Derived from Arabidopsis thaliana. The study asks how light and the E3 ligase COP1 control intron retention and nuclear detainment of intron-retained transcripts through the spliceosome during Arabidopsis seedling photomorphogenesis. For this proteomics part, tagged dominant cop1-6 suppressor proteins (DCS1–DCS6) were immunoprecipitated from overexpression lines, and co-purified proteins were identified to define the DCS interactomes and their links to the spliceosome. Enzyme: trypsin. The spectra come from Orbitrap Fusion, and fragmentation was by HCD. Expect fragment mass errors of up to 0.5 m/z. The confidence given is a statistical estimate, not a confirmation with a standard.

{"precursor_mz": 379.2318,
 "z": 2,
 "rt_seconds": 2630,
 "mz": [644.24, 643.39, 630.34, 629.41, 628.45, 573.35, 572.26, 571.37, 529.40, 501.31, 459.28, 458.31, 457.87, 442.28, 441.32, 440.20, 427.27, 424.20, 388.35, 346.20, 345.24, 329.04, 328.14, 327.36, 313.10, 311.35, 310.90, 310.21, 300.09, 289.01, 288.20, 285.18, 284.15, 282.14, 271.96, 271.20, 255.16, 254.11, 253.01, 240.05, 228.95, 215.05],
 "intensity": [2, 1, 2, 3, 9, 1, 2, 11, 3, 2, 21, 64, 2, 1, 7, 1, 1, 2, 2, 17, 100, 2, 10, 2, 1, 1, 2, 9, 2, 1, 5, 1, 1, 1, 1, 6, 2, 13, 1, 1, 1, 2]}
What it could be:
#1 EGIIGLR, 0.90
Molecular formula: C33H60N10O10
Monoisotopic mass: 756.4494 Da
Matched intensity: 75%
Cleavages seen: 5 of 6
Observed mass: 756.449 Da
Assigned peaks:
288.20,y(2)
345.24,y(3)
458.31,y(4)
571.37,y(5)
628.45,y(6)
300.09,b(3)
271.20,y(2)-NH3
328.14,y(3)-NH3
441.32,y(4)-NH3
442.28,y(4)-NH3 isotope
459.28,y(4) isotope
572.26,y(5) isotope
629.41,y(6) isotope